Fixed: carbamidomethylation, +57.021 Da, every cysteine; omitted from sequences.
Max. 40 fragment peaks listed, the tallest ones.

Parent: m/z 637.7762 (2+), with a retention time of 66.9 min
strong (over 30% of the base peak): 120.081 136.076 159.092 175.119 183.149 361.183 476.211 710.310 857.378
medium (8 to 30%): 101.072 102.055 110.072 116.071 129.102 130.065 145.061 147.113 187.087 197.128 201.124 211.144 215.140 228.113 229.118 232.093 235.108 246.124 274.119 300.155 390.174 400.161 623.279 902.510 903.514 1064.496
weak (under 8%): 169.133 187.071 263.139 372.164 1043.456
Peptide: SGSWFSFN(+0.98)GER
Confidence in the match: 0.99
Mass error: +1.2 ppm
Explained intensity: 61%
Bonds covered: 8 of 10
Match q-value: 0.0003
Observed mass: 1273.538 Da
Fragment matches: imm(W) = 159.092 | y7 = 857.378 | y6 = 710.310 | y3 = 361.183 | imm(F) = 120.081 | y1 = 175.119 | y4 = 476.211 | y5 = 623.279 | internal SW-CO = 246.124 | b4-H2O = 400.161 | internal SW = 274.119 | b2 = 145.061 | b3 = 232.093 | imm(E) = 102.055 | internal FS = 235.108 | internal GE = 187.071 | y8 = 1043.456

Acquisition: Material from Myxococcus xanthus DK 1622 was analysed. Sample conditions: strain: DK1622 derivative. Enzyme: trypsin. Tandem mass spectra were obtained on Q Exactive.